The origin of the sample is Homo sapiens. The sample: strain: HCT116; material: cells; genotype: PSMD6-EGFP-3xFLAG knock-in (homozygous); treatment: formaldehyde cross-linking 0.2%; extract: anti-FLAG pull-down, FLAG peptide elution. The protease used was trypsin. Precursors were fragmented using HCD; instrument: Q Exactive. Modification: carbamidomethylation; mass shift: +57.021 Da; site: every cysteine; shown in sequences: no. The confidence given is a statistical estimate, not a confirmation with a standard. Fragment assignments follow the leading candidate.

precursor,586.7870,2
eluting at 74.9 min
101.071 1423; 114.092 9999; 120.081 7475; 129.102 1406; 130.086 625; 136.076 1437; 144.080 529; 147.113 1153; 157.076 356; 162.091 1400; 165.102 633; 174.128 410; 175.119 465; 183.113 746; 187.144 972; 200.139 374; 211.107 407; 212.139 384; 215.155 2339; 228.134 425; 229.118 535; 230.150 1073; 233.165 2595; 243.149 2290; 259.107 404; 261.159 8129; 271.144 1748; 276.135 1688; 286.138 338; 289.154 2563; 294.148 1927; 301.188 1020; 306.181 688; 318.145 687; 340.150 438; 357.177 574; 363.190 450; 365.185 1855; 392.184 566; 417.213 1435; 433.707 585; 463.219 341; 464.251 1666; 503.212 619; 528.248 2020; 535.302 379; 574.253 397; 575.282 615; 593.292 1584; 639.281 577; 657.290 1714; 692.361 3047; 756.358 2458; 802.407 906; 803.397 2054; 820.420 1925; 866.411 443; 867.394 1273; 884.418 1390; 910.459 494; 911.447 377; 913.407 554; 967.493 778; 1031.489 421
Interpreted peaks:
| m/z | ion |
|---|---|
| 101.071 | Imm-Q |
| 114.092 | a(1) |
| 120.081 | Imm-F |
| 129.102 | y(1)-H2O |
| 130.086 | y(1)-NH3 |
| 136.076 | Imm-Y |
| 147.113 | y(1) |
| 200.139 | int(QV-CO) |
| 211.107 | int(VE-H2O) |
| 228.134 | int(QV) |
| 229.118 | int(VE) |
| 230.150 | y(2)-CH4SO |
| 261.159 | a(2) |
| 271.144 | b(2)-H2O |
| 276.135 | y(2)-H2O |
| 289.154 | b(2) |
| 294.148 | y(2) |
| 301.188 | y(3)-CH4SO |
| 357.177 | int(QVE) |
| 365.185 | y(3) |
| 392.184 | int(VEY) |
| 417.213 | b(3) |
| 433.707 | y(7)-H2O²⁺ |
| 463.219 | int(VEYA) |
| 464.251 | y(4)-CH4SO |
| 528.248 | y(4) |
| 593.292 | y(5)-CH4SO |
| 639.281 | y(5)-H2O |
| 657.290 | y(5) |
| 692.361 | y(6)-CH4SO |
| 756.358 | y(6) |
| 820.420 | y(7)-CH4SO |
| 866.411 | y(7)-H2O |
| 867.394 | y(7)-NH3 |
| 884.418 | y(7) |
| 967.493 | y(8)-CH4SO |
| 1031.489 | y(8) |
Possible peptides: {"[Acetyl]-VFQVEYAM[Oxidation]K": "85%", "something else": "15%"}
Precursor error: +0.9 ppm; Share of listed intensity explained: 75%; Backbone bonds with an ion: 8 of 8; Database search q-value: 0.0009; Protein's organism: Homo sapiens; Neutral mass: 1171.559 Da; Order not fixed by the main ion series: none